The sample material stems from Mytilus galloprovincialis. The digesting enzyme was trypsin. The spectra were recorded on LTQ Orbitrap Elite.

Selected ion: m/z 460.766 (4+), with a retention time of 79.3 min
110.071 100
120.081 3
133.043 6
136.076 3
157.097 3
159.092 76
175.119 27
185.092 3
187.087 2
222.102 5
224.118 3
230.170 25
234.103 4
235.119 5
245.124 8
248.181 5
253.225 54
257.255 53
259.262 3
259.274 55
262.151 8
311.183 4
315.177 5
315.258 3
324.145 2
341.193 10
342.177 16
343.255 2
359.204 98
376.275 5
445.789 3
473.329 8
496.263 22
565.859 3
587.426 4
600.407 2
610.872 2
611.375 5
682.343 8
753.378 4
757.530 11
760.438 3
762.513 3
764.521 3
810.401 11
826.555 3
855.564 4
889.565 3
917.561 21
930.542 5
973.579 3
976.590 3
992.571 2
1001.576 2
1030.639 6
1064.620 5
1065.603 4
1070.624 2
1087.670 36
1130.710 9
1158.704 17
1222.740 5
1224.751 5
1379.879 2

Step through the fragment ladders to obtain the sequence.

For the precursor at m/z 460.766 in charge state 4+, the neutral mass is 1839.035 Da.

Series: y; read from: C-terminus; start: water plus a proton (19.018):
y1 175.119: +156.101 = R
y2 262.151: +87.032 = S
y3 359.204: +97.053 = P
y4 496.263: +137.059 = H
y5 682.343: +186.080 = W
y6 753.378: +71.035 = A
y7 810.401: +57.023 = G
Delta (MH+ - last y): 1029.64 = an unresolved gap

We read the b series from the N-terminus, starting from a proton (1.007):
b1 587.426: +586.419 = K(+229.16) with the terminal +229.16
b3 757.530: +170.104 = maybe A + V, or G + L/I; order not shown
b4 917.561: +160.031 = C(+57.02)
b5 1030.639: +113.078 = L/I
b6 1087.670: +57.031 = G
b7 1158.704: +71.034 = A

Sequence with mass gaps: [+229.1629]-K[+229.1629](170.104 Da)C[+57.0215]LGAWHPSR. L = Leu or Ile.

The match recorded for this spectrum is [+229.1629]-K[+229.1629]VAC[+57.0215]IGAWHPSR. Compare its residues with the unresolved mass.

The gap of 170.104 is VA, calculated 170.106.
The peptide's calculated mass is 1839.034 Da.

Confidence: very strong
Assignments: 110.07 immonium H, 133.04 immonium C(cam), 157.10 int PS-CO, 159.09 immonium W, 175.12 y1, 185.09 int PS, 230.17 cleaved tag, 235.12 int HP, 245.12 y2-NH3, 262.15 y2, 324.15 int WH, 341.19 y3-H2O, 342.18 y3-NH3, 359.20 y3, 496.26 y4, 587.43 b1, 682.34 y5, 753.38 y6, 757.53 b3, 810.40 y7, 889.57 a4, 917.56 b4, 1030.64 b5, 1087.67 b6, 1130.71 a7, 1158.70 b7